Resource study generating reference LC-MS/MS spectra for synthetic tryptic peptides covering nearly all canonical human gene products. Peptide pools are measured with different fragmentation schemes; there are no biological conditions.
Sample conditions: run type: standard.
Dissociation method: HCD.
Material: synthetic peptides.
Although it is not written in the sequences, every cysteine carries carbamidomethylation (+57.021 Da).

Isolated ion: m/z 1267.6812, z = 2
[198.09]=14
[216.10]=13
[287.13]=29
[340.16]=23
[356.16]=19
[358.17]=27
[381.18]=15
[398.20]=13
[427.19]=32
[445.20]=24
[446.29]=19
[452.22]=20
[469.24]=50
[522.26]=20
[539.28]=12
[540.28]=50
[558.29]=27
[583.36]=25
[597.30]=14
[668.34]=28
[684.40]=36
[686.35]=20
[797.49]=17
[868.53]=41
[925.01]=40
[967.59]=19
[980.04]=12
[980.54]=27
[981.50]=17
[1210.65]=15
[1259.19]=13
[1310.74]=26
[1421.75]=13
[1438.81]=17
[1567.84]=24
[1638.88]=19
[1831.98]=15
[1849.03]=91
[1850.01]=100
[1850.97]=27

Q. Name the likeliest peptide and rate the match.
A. GSAAASLQPLAEQSQQVALTHTVVK
Assignment confidence: 0.99

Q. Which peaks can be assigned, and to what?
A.
198.09,b3-H2O+
216.10,b3+
287.13,b4+
340.16,b5-H2O+
358.17,b5+
427.19,b6-H2O+
445.20,b6+
446.29,y4+
539.28,PLAEQ internal
540.28,b7-H2O+
558.29,b7+
583.36,y5+
668.34,b8-H2O+
684.40,y6+
686.35,b8+
797.49,y7+
868.53,y8+
925.01,y17++
967.59,y9+
980.04,y18-H2O++
980.54,y18-NH3++
1310.74,y12+
1438.81,y13+
1567.84,y14+
1638.88,y15+
1831.98,y17-NH3+
1849.03,y17+
1850.97,b19+

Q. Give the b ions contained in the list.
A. b3, b4, b5, b6, b7, b8 and b19.